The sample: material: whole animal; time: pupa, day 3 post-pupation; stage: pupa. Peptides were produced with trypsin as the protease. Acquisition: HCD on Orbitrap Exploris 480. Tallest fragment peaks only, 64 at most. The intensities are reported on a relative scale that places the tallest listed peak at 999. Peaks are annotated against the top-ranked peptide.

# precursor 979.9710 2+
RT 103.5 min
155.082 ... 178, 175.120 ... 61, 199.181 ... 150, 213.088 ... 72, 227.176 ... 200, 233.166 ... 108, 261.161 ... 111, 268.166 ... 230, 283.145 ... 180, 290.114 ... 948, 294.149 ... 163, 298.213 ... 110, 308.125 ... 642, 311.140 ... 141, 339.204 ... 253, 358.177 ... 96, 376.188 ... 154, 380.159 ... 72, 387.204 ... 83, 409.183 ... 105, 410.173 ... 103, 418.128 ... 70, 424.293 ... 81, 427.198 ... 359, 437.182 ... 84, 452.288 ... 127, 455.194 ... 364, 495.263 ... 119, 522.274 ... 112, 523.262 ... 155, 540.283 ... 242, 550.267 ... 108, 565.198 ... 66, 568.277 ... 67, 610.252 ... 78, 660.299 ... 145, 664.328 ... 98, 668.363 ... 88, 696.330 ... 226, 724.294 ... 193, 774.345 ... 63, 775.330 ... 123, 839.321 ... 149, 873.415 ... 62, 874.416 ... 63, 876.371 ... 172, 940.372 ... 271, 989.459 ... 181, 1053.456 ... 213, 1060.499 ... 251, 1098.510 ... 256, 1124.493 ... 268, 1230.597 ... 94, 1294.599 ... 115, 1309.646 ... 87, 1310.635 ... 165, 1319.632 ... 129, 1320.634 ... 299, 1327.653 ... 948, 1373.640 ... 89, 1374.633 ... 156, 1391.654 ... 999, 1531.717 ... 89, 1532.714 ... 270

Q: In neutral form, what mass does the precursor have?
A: Using (m/z − 1.00728) × 2, the mass is 1957.927 Da.

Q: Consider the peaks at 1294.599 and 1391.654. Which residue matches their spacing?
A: They sit 97.055 apart, and that matches proline (P) (residue mass 97.053).

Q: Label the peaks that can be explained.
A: 1391.654 -> y13 | 290.114 -> b3-H2O | 1327.653 -> y13-CH4SO | 308.125 -> b3 | 455.194 -> b4 | 427.198 -> a4 | 940.372 -> y8 | 1124.493 -> y10 | 339.204 -> int PGLA | 1060.499 -> y10-CH4SO | 540.283 -> a5 | 268.166 -> int LPG | 696.330 -> y13 2+ | 1053.456 -> y9 | 724.294 -> y6 | 989.459 -> y9-CH4SO | 283.145 -> int YF-CO | 155.082 -> int PG | 876.371 -> y8-CH4SO | 294.149 -> y2 | 1374.633 -> y13-NH3 | 839.321 -> y7 | 660.299 -> y6-CH4SO | 311.140 -> int YF | 452.288 -> int PGLAL | 1294.599 -> y12 | 261.161 -> int FL | 550.267 -> b5-H2O | 233.166 -> int FL-CO | 664.328 -> y13-CH4SO 2+ | 1230.597 -> y12-CH4SO | 1373.640 -> y13-H2O | 437.182 -> b4-H2O | 610.252 -> y5 | 568.277 -> b5

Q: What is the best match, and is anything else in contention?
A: GSYFLPGLALTDNSNDM(+15.99)K 0.90
Apparently also in the isolation window: LLAEPDPYSVVSEYYGR/2 at m/z 979.48, with 175.120 -> y1 | 227.176 -> b2 | 298.213 -> b3 | 774.345 -> y6 | 873.415 -> y7 | 1319.632 -> y11 | 1531.717 -> y13